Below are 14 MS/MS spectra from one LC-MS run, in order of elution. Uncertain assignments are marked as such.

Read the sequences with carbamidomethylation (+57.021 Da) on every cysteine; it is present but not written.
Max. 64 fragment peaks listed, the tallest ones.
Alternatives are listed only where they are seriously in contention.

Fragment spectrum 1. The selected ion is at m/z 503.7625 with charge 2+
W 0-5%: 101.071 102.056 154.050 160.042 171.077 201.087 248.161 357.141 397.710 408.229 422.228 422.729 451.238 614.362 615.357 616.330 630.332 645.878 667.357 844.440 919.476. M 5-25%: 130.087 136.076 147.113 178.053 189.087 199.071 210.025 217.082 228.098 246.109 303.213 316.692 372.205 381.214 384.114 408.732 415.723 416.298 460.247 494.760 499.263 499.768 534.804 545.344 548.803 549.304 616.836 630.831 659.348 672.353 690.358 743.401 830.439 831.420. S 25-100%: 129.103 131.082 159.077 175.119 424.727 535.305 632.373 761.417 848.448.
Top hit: SASESEIKR - very strong, 99%
Calculated monoisotopic mass: 1005.5091 Da
Peak annotations:
E immonium	102.056
a2	131.082
b2	159.077
y1	175.119
int(SE-CO)	189.087
int(SE-H2O)	199.071
int(SE)	217.082
b3-H2O	228.098
b3	246.109
y2	303.213
y5++	316.692
b4-H2O	357.141
y6-H2O++	372.205
y6++	381.214
y7-H2O++	415.723
y3	416.298
y7++	424.727
y8-H2O++	451.238
y8++	460.247
precursor-H2O++	494.760
y4	545.344
y5-H2O	614.362
y5	632.373
y6-H2O	743.401
y6	761.417
y7-H2O	830.439
y7-NH3	831.420
y7	848.448

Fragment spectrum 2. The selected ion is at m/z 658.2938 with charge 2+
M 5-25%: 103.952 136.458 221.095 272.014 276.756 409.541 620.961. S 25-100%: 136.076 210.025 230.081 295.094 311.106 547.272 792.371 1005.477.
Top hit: YM(ox)NVSSAPDTSK - strong, 90%
Calculated monoisotopic mass: 1314.5762 Da
Peak annotations:
Y immonium	136.076
b2	311.106
y5	547.272
y8	792.371
y10	1005.477

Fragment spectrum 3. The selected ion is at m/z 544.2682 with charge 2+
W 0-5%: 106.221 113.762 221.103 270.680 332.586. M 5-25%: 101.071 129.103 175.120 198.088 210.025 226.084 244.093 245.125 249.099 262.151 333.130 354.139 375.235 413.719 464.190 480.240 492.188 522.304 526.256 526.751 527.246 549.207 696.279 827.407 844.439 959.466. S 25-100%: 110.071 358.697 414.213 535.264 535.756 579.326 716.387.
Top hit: QDQHGFISR - very strong, 99%
Calculated monoisotopic mass: 1086.5207 Da
Peak annotations:
a1	101.071
H immonium	110.071
y1	175.120
b2-H2O	226.084
b2	244.093
y2-NH3	245.125
y2	262.151
b3-H2O	354.139
y6++	358.697
y3	375.235
y7-H2O++	413.719
y7-NH3++	414.213
y8++	480.240
b4-NH3	492.188
y4	522.304
precursor-H2O++	535.264
precursor-NH3++	535.756
b5-NH3	549.207
y5	579.326
b6-NH3	696.279
y6	716.387
y7	844.439
y8	959.466

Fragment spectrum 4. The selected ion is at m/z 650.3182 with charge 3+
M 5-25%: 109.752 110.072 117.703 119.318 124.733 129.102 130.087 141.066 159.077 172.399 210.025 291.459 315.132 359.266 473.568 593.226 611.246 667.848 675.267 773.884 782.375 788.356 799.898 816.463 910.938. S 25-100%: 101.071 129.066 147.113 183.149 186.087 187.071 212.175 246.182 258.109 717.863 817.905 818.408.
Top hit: GAGEAETGHDAHTDQLLVK - strong, 90%
Calculated monoisotopic mass: 1947.9286 Da
Peak annotations:
a2	101.071
H immonium	110.072
b2	129.066
y1-H2O	129.102
y1-NH3	130.087
int(TG-H2O)	141.066
y1	147.113
int(TG)	159.077
b3	186.087
int(GE)	187.071
y2	246.182
int(AGE)	258.109
b4	315.132
y3	359.266
b14++	675.267
y13++	717.863
y14-NH3++	773.884
y15++	817.905
y15++ M+1	818.408
y17++	910.938

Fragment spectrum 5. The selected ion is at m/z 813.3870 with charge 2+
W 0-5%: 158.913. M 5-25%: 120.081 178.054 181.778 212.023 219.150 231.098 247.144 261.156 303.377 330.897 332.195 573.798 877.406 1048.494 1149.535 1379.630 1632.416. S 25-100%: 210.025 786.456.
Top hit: FVTETGNESTDIANK - strong, 90%
Calculated monoisotopic mass: 1624.7580 Da
Peak annotations:
F immonium	120.081
a2	219.150
b2	247.144
y2	261.156
y3	332.195
y10	1048.494
y11	1149.535
y13	1379.630

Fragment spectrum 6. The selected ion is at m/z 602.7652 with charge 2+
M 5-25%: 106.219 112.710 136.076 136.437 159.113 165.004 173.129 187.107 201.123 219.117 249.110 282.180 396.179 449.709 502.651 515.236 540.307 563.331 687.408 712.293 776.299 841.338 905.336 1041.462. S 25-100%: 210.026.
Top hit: VSLEDM(ox)YM(ox)GK - strong, 90%
Calculated monoisotopic mass: 1203.5152 Da
Peak annotations:
Y immonium	136.076
a2	159.113
b2	187.107
b3-H2O	282.180
y6-CH4SO	712.293
y6	776.299
y7-CH4SO	841.338
y7	905.336
y9-CH4SO	1041.462

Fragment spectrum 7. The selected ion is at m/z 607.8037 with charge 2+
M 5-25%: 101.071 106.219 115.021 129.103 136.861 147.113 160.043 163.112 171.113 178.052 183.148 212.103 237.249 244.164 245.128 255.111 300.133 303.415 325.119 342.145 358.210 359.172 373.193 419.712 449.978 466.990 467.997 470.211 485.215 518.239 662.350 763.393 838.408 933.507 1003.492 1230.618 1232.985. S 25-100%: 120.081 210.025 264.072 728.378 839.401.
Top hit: NPFQPICNPK - very strong, 99%
Calculated monoisotopic mass: 1213.5914 Da
Peak annotations:
Q immonium	101.071
F immonium	120.081
y1-H2O	129.103
y1	147.113
b2	212.103
y2	244.164
b3-NH3	342.145
y3	358.210
b3	359.172
b4-NH3	470.211
int(PICN)	485.215
y4	518.239
y6	728.378
b7-H2O	839.401
y8	1003.492

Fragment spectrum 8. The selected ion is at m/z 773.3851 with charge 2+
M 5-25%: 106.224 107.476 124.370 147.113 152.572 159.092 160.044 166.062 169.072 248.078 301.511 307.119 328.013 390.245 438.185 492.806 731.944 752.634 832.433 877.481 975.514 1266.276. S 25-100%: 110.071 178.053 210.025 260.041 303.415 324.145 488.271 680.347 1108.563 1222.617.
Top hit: WHNYLQCGQVIK - strong, 90%
Calculated monoisotopic mass: 1544.7558 Da
Peak annotations:
H immonium	110.071
y1	147.113
W immonium	159.092
b2	324.145
b3	438.185
y11++	680.347
y7	832.433
y9	1108.563
y10	1222.617

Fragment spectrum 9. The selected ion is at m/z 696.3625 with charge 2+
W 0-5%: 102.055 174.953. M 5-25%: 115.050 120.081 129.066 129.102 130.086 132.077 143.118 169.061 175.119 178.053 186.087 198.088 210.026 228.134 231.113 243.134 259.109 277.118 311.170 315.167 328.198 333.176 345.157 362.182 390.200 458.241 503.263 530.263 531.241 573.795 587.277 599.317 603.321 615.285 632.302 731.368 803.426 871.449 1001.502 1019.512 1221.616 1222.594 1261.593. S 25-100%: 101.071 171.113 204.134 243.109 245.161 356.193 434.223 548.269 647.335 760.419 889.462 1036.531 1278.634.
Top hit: IGGQFELVNTEGK - very strong, 99%
Calculated monoisotopic mass: 1390.7092 Da
Peak annotations:
Q immonium	101.071
E immonium	102.055
int(GG)	115.050
F immonium	120.081
y1-H2O	129.102
y1-NH3	130.086
a2	143.118
b2	171.113
int(GQ)	186.087
y2	204.134
b3	228.134
int(GGQ)	243.109
int(EL)	243.134
int(FE-H2O)	259.109
int(FE)	277.118
y3-H2O	315.167
a4	328.198
y3	333.176
b4	356.193
int(FEL)	390.200
y4	434.223
b5	503.263
y5-NH3	531.241
y5	548.269
y10-H2O++	573.795
b6	632.302
y6	647.335
y7	760.419
y8-H2O	871.449
y8	889.462
y9-NH3	1019.512
y9	1036.531
y11	1221.616
y12	1278.634

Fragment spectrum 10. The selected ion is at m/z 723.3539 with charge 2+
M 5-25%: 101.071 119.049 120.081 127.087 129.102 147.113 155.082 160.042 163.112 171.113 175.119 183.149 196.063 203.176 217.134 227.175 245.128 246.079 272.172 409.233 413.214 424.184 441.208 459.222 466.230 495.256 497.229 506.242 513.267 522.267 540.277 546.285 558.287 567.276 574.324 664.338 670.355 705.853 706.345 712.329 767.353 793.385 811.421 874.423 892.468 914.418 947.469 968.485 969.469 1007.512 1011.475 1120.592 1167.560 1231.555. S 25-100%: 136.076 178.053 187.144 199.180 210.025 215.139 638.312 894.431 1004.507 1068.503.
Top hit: TLYGPFEATATM(ox)K - very strong, 99%
Calculated monoisotopic mass: 1444.6908 Da
Peak annotations:
F immonium	120.081
y1-H2O	129.102
Y immonium	136.076
y1	147.113
a2	187.144
b2	215.139
y4	466.230
y9-H2O++	497.229
y9++	506.242
y5	567.276
y6	638.312
y7	767.353
y8	914.418
y9	1011.475
y10	1068.503
y11-CH4SO	1167.560
y11	1231.555

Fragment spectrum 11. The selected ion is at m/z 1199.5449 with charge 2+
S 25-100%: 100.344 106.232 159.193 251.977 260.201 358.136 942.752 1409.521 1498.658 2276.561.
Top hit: ANGDIGSADVQM(ox)SADNENFSVLK - weak, 60%
Peak annotations:
y2	260.201
b4	358.136
y13	1498.658

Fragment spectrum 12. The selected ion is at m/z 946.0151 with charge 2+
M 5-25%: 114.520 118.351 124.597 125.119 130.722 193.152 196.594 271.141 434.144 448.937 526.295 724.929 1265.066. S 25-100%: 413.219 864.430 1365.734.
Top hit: AAQAAIPIKYPANYRPF - strong, 90%
Calculated monoisotopic mass: 1890.0152 Da
Peak annotations:
b3	271.141
b5	413.219
b6	526.295
y7	864.430
y11	1365.734

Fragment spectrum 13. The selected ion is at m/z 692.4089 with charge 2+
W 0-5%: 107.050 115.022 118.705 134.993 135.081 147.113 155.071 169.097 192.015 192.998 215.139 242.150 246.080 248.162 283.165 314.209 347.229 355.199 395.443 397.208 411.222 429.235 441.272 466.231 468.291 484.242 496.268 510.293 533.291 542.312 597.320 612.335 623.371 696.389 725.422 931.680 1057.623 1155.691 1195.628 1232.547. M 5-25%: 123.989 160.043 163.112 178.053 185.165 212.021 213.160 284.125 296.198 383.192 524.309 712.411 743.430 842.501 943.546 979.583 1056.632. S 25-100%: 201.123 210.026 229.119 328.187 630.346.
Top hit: DIVITVLPGEVTK - very strong, 99%
Calculated monoisotopic mass: 1382.8021 Da
Peak annotations:
y1	147.113
int(IV-CO)	185.165
a2	201.123
int(IV)	213.160
int(IT)	215.139
b2	229.119
y2	248.162
int(PGE)	284.125
int(VIT-H2O)	296.198
int(VIT)	314.209
b3	328.187
y3	347.229
int(PGEV)	383.192
int(LPGE)	397.208
b4	441.272
int(PGEVT)	484.242
b5-H2O	524.309
y5	533.291
b5	542.312
y6-H2O	612.335
b6-H2O	623.371
y6	630.346
y7-H2O	725.422
y7	743.430
y8	842.501
y9	943.546
y10	1056.632
y11	1155.691

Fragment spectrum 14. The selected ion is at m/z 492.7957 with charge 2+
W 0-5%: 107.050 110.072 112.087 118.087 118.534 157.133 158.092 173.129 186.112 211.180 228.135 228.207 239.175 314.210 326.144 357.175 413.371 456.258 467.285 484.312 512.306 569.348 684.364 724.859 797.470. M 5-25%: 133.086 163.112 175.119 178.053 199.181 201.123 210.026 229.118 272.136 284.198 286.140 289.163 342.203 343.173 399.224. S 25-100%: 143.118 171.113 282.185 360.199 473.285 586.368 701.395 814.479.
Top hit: GILDLLANR - very strong, 99%
Calculated monoisotopic mass: 983.5764 Da
Peak annotations:
R-NH3 immonium	112.087
a2	143.118
y1-NH3	158.092
b2	171.113
y1	175.119
int(LD-CO)	201.123
int(LD)	229.118
y2-NH3	272.136
b3	284.198
y2	289.163
int(ILD)	342.203
y3-NH3	343.173
y3	360.199
b4	399.224
y4-NH3	456.258
y4	473.285
a5	484.312
b5	512.306
y5	586.368
y6-NH3	684.364
y6	701.395
y7	814.479

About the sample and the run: Protease: trypsin. Run on Q Exactive, fragmented with HCD.